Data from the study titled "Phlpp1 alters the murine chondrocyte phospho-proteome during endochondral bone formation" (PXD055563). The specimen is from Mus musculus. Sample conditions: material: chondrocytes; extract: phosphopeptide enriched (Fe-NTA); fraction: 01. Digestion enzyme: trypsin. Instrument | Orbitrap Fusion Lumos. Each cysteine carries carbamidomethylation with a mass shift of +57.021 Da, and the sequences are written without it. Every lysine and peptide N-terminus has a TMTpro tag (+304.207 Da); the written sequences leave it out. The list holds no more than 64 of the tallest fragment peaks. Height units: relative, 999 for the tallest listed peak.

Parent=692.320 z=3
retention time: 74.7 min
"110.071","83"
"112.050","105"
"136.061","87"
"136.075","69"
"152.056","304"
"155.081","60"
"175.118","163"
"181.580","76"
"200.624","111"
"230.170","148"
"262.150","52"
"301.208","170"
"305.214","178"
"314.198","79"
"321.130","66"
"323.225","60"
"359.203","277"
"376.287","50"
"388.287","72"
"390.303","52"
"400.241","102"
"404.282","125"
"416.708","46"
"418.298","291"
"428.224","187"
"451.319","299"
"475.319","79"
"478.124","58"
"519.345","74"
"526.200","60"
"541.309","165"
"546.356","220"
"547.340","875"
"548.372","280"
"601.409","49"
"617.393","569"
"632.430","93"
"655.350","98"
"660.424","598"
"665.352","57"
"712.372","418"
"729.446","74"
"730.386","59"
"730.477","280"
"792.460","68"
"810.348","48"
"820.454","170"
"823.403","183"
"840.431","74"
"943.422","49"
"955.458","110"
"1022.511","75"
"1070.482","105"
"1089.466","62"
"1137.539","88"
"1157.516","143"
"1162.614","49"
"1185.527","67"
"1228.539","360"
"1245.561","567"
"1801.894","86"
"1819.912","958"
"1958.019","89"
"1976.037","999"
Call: LEICSDDQGNLS[+79.9663]PSR
ID confidence: secure, 99%
Other candidates: none found
Modified residues: phosphorylation on S12
Elemental formula: C75[13C]7H137N22[15N]2O34PS
Theoretical neutral mass: 2073.9363 Da
Bond coverage: 11 of 14
Taxon: Mus musculus
Measured neutral mass: 2073.938 Da
Ions assigned:
| m/z | ion |
|---|---|
| 175.12 | y1 |
| 262.15 | y2 |
| 305.21 | cleaved tag |
| 359.20 | y3 |
| 390.30 | a1 |
| 418.30 | b1 |
| 428.22 | y4-98 |
| 478.12 | CSDD internal |
| 519.35 | a2 |
| 526.20 | y4 |
| 541.31 | y5-98 |
| 547.34 | b2 |
| 632.43 | a3 |
| 655.35 | y6-98 |
| 660.42 | b3 |
| 712.37 | y7-98 |
| 792.46 | a4 |
| 810.35 | y7 |
| 820.45 | b4 |
| 840.43 | y8-98 |
| 955.46 | y9-98 |
| 1022.51 | b6 |
| 1070.48 | y10-98 |
| 1137.54 | b7 |
| 1157.52 | y11-98 |